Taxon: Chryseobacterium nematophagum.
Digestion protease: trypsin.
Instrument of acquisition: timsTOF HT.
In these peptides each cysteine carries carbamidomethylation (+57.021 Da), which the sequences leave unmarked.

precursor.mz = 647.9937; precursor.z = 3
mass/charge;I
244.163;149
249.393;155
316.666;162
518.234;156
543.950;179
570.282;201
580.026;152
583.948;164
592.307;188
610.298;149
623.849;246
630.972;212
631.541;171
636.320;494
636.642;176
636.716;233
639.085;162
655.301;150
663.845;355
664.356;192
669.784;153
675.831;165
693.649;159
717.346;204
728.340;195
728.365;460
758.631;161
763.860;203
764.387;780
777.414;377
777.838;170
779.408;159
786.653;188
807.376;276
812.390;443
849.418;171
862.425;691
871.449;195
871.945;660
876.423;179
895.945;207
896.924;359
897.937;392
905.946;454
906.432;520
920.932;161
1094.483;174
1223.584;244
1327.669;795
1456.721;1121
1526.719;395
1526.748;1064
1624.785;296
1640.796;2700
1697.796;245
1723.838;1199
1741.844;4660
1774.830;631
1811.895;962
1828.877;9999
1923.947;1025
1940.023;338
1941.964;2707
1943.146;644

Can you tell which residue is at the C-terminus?
K = lysine.

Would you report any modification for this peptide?
Yes. What should be reported: deamidation on Q13.

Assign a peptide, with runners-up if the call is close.
ISTNAEERYTEMQ(deam)LKK
Confidence in the match: good

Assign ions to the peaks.
y15^3 = 610.298, y10^2 = 663.845, y11^2 = 728.365, y6 = 777.414, b13^2 = 777.838, y13-NH3^2 = 812.390, y14-H2O^2 = 862.425, y15-H2O^2 = 905.946, y15-NH3^2 = 906.432, y12 = 1526.748, y13 = 1640.796, y14-H2O = 1723.838, y14 = 1741.844, y15 = 1828.877, precursor = 1941.964